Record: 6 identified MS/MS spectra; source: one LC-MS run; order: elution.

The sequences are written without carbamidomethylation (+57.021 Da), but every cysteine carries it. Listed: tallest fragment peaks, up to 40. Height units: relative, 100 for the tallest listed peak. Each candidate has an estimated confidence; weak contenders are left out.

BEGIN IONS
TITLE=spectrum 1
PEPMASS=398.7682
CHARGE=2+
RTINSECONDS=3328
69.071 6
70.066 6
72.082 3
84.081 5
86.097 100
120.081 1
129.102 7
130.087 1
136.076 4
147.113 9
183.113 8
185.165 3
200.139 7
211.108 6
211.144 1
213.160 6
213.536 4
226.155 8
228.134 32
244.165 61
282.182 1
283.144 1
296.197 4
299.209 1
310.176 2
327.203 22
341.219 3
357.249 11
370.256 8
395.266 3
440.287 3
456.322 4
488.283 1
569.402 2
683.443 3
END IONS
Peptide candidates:
* INIVIPK	0.99
Formula: C38H69N9O9
Explained intensity: 87%
Precursor neutral mass: 795.522 Da
Peak identities:
y1: 147.113
y2: 244.165
y3: 357.249
y4: 456.322
y5: 569.402
y6: 683.443
b2: 228.134
b3: 341.219
b4: 440.287
y1-H2O: 129.102
y1-NH3: 130.087
y2-H2O: 226.155
b2-NH3: 211.108
a2: 200.139
internal IV-CO: 185.165
internal IP: 211.144
internal IV: 213.160
internal NIV: 327.203
imm. P: 70.066
imm. V: 72.082
imm. K-NH3: 84.081
imm. L/I: 86.097

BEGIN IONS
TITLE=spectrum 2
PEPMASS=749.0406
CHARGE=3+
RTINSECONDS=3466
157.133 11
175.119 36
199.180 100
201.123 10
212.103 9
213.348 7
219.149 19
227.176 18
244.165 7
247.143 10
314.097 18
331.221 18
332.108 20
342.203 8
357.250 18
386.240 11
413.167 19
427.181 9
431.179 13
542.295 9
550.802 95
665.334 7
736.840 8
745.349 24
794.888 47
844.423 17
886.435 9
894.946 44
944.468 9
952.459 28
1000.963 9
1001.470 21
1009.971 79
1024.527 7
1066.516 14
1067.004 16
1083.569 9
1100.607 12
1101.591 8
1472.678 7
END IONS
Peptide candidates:
* IIDDTVVCNDGFSLHVERR	0.99
Formula: C95H153N29O32S
Explained intensity: 80%
Precursor neutral mass: 2244.100 Da
Peak identities:
y1: 175.119
y2: 331.221
y9: 1100.607
y9++: 550.802
y11++: 665.334
y12++: 745.349
y13++: 794.888
y14++: 844.423
y15++: 894.946
y16++: 952.459
y17++: 1009.971
y18++: 1066.516
b2: 227.176
b3: 342.203
y9-NH3: 1083.569
y12-NH3: 1472.678
y12-NH3++: 736.840
y15-NH3++: 886.435
y17-H2O++: 1000.963
a2: 199.180
internal TV: 201.123
internal DDT-H2O: 314.097
internal DDT: 332.108
internal DDTV: 431.179
y17-H2O++ isotope: 1001.470

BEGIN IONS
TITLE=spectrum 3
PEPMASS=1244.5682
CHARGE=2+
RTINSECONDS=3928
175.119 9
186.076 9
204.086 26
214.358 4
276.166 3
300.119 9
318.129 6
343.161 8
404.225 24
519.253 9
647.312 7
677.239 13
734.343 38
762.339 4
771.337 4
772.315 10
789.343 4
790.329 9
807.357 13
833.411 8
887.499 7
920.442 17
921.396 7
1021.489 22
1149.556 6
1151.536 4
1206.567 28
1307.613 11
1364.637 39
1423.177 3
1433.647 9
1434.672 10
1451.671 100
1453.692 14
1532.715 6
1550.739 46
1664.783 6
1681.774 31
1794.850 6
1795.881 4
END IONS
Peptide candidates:
* STEFDNLMVSGTGQTSVSQDQTR	0.99
Formula: C100H162N30O42S
Explained intensity: 80%
Protein: Uncharacterized protein (DPMN_036568, A0A9D4M9N4)
Precursor neutral mass: 2487.122 Da
Peak identities:
y1: 175.119
y2: 276.166
y3: 404.225
y4: 519.253
y5: 647.312
y6: 734.343
y7: 833.411
y8: 920.442
y9: 1021.489
y10: 1149.556
y11: 1206.567
y12: 1307.613
y13: 1364.637
y14: 1451.671
y15: 1550.739
y16: 1681.774
y17: 1794.850
b3: 318.129
b7: 807.357
y15-H2O: 1532.715
b3-H2O: 300.119
b6-NH3: 677.239
b7-H2O: 789.343
b7-NH3: 790.329
internal DNL: 343.161

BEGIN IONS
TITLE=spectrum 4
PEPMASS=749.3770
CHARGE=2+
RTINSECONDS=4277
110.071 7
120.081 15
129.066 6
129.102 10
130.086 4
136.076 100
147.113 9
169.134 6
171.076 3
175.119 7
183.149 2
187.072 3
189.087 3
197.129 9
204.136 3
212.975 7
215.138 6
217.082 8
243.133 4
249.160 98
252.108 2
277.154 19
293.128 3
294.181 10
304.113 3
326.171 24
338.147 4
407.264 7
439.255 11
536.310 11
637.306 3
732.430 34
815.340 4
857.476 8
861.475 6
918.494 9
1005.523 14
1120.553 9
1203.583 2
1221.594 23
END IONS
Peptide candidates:
* YITDSGEPVELFK	0.99
Formula: C69H104N14O23
Explained intensity: 89%
Protein: Uncharacterized protein (DPMN_163188, A0A9D4IU72)
Precursor neutral mass: 1496.739 Da
Peak identities:
y1: 147.113
y2: 294.181
y3: 407.264
y4: 536.310
y6: 732.430
y7: 861.475
y8: 918.494
y9: 1005.523
y10: 1120.553
y11: 1221.594
b2: 277.154
y1-H2O: 129.102
y1-NH3: 130.086
y11-H2O: 1203.583
a2: 249.160
internal PV-CO: 169.134
internal GE: 187.072
internal TD-CO: 189.087
internal PV: 197.129
internal IT: 215.138
internal TD: 217.082
internal EL: 243.133
internal TDS: 304.113
internal EPV: 326.171
internal PVEL: 439.255
imm. F: 120.081
imm. Y: 136.076

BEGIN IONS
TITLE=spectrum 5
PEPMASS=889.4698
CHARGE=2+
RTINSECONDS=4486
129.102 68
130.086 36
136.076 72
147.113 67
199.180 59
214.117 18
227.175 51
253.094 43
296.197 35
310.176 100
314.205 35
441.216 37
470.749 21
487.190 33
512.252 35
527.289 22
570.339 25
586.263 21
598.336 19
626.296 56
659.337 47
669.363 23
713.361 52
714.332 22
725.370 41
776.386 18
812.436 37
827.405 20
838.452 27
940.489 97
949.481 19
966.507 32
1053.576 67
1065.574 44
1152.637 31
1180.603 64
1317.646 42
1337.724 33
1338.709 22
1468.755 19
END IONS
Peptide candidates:
* LLSFHDVQIVNAMYK	0.99
Formula: C82H128N20O22S
Explained intensity: 95%
Precursor neutral mass: 1776.925 Da
Peak identities:
y1: 147.113
y2: 310.176
y3: 441.216
y4: 512.252
y5: 626.296
y6: 725.370
y7: 838.452
y8: 966.507
y9: 1065.574
y10: 1180.603
y11: 1317.646
y11++: 659.337
y13++: 776.386
b2: 227.175
b3: 314.205
b5: 598.336
b6: 713.361
b7: 812.436
b8: 940.489
b8++: 470.749
b9: 1053.576
b9++: 527.289
b10: 1152.637
b12: 1337.724
b12++: 669.363
b13: 1468.755
y1-H2O: 129.102
y1-NH3: 130.086
y8-NH3: 949.481
b3-H2O: 296.197
a2: 199.180
a5: 570.339
internal VN: 214.117
internal HD: 253.094
internal SFHD: 487.190
imm. Y: 136.076

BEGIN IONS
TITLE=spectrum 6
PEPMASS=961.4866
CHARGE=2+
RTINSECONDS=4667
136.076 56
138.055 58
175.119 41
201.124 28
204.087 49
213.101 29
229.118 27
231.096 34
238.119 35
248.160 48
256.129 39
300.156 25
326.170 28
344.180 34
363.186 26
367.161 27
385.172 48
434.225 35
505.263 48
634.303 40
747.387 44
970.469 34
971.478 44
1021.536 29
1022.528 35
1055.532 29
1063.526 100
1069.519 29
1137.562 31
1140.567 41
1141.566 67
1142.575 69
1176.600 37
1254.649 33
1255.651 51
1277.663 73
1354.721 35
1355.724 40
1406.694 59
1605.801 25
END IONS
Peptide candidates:
* ATTELETLTSQLEAADTK	0.99
Formula: C80H136N20O34
Explained intensity: 40%
Precursor neutral mass: 1920.959 Da
Peak identities:
y2: 248.160
y3: 363.186
y4: 434.225
y5: 505.263
y6: 634.303
y7: 747.387
y10: 1063.526
y11: 1176.600
y12: 1277.663
y13: 1406.694
b3-H2O: 256.129
b4-H2O: 385.172
internal TEL-H2O: 326.170
internal TEL: 344.180

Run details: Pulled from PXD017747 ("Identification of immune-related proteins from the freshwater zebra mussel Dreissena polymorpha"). Biological source: Dreissena polymorpha. Peptides were generated by digestion with trypsin. MS instrument: Q Exactive HF.